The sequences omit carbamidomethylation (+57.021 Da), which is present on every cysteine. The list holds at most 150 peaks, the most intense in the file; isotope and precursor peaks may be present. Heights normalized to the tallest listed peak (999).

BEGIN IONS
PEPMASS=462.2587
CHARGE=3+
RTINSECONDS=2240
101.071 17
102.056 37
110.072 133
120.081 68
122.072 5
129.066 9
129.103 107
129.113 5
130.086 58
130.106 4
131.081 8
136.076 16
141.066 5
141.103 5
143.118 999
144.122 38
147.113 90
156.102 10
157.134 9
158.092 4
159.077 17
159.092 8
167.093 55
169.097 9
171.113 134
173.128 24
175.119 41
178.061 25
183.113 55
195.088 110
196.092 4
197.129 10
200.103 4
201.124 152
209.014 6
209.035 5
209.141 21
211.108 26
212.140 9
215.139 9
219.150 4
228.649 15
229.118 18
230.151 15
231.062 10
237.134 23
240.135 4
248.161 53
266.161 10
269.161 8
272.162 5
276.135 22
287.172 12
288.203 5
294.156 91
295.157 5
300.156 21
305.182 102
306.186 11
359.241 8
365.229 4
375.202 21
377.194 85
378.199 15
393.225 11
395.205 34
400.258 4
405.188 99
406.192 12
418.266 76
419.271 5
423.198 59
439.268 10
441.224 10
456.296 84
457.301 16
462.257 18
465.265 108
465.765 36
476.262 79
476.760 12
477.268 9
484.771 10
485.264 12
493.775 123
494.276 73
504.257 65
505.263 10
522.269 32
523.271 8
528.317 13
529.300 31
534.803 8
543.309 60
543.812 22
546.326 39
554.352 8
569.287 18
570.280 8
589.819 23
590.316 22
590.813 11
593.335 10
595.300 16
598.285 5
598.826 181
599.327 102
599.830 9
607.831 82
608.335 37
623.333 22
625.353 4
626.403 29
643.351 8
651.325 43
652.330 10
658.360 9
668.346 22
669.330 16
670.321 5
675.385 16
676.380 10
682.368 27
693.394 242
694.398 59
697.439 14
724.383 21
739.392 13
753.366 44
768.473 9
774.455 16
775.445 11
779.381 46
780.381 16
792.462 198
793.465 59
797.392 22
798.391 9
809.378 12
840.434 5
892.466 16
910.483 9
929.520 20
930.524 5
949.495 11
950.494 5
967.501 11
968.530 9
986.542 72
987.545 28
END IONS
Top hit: GIEVGHVFQLGTK
How sure: 99%
Theoretical neutral mass: 1383.7510 Da
Precursor mass error: +2.3 ppm
Share of listed intensity explained: 75%
Measured neutral mass: 1383.754 Da
Order taken from the database: G1-I2
Assigned peaks: 147.113 (y1) | 248.161 (y2) | 305.182 (y3) | 418.266 (y4) | 546.326 (y5) | 693.394 (y6) | 792.462 (y7) | 929.520 (y8) | 465.265 (y8++) | 986.542 (y9) | 493.775 (y9++) | 543.309 (y10++) | 607.831 (y11++) | 171.113 (b2) | 300.156 (b3) | 967.501 (b9) | 129.103 (y1-H2O) | 130.086 (y1-NH3) | 230.151 (y2-H2O) | 287.172 (y3-H2O) | 400.258 (y4-H2O) | 201.124 (y4-NH3++) | 528.317 (y5-H2O) | 529.300 (y5-NH3) | 675.385 (y6-H2O) | 774.455 (y7-H2O) | 968.530 (y9-H2O) | 484.771 (y9-H2O++) | 485.264 (y9-NH3++) | 598.826 (y11-H2O++) | 949.495 (b9-H2O) | 143.118 (a2) | 272.162 (a3) | 462.257 (parent+++) | 131.081 (internal GT-CO) | 141.066 (internal GT-H2O) | 159.077 (internal GT) | 167.093 (internal GH-CO) | 195.088 (internal GH) | 209.141 (internal HV-CO) | 211.108 (internal EV-H2O) | 229.118 (internal EV) | 237.134 (internal HV) | 276.135 (internal FQ) | 294.156 (internal VGH) | 375.202 (internal VFQ) | 393.225 (internal VGHV) | 423.198 (internal EVGH) | 441.224 (internal GHVF) | 101.071 (imm(Q)) | 102.056 (imm(E)) | 110.072 (imm(H)) | 120.081 (imm(F)) | 130.106 (y1-H2O iso1) | 144.122 (a2 iso1) | 196.092 (internal GH iso1) | 295.157 (internal VGH iso1) | 306.186 (y3 iso1) | 419.271 (y4 iso1) | 465.765 (y8++ iso1) | 494.276 (y9++ iso1) | 543.812 (y10++ iso1) | 599.327 (y11-H2O++ iso1) | 599.830 (y11-H2O++ iso2) | 608.335 (y11++ iso1) | 694.398 (y6 iso1) | 793.465 (y7 iso1) | 930.524 (y8 iso1) | 950.494 (b9-H2O iso1) | 987.545 (y9 iso1)

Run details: The sample was prepared from Burkholderia sp. H5.7(2011). Sample conditions: strain: SRS-46; genome: SAMN08567954; material: cells; treatment: untreated (no uranium); dose: 0 µM uranium; time: 1 day; medium: 4 M medium with 0.04% yeast extract. The proteins underwent trypsin digestion. Recorded on Q Exactive.